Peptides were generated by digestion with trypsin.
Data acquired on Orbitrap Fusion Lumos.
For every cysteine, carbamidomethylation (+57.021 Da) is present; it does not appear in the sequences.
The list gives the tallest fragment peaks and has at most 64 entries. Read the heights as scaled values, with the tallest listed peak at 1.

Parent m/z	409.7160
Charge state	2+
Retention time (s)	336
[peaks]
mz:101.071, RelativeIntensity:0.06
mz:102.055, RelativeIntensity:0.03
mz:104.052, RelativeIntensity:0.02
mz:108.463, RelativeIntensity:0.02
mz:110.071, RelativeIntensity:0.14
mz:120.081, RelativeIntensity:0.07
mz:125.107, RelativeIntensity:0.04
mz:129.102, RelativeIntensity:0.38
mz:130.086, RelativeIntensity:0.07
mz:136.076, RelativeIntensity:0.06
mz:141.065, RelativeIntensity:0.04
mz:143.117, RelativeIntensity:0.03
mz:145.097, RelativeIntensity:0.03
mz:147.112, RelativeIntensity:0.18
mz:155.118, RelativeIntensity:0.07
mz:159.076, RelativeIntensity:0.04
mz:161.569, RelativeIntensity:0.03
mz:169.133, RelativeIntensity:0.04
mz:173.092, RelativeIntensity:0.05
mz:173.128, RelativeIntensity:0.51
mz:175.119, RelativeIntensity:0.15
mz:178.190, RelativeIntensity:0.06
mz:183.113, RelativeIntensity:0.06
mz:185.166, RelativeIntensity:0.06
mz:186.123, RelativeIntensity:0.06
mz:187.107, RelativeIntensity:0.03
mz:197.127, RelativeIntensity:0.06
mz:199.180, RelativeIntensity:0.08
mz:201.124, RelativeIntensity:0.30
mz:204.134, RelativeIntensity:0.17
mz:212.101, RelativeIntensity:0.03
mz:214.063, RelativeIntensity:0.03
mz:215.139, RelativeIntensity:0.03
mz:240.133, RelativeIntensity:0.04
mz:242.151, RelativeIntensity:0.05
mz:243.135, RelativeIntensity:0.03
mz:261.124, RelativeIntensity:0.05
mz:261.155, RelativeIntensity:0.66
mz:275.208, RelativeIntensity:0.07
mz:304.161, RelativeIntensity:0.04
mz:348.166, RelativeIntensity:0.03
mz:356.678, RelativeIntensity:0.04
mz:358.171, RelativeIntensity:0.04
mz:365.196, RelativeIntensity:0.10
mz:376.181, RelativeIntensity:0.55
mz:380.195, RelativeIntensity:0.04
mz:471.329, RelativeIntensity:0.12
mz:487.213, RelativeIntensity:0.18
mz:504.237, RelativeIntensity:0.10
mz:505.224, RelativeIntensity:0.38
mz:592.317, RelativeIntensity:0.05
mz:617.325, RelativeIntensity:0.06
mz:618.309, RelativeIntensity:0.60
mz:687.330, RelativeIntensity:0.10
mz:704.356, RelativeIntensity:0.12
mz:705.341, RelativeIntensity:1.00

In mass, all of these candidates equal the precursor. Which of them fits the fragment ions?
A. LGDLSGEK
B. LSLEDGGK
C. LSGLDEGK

Option B, LSLEDGGK. Matched b and y ions: 2 for A, 8 for B and 5 for C.

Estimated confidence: 0.99
Marked peaks: 147.112 y1, 204.134 y2, 261.155 y3, 376.181 y4, 505.224 y5, 618.309 y6, 705.341 y7, 201.124 b2, 129.102 y1-H2O, 130.086 y1-NH3, 186.123 y2-H2O, 187.107 y2-NH3, 358.171 y4-H2O, 487.213 y5-H2O, 687.330 y7-H2O, 183.113 b2-H2O, 173.128 a2, 215.139 internal LE-CO, 243.135 internal LE, 102.055 immonium E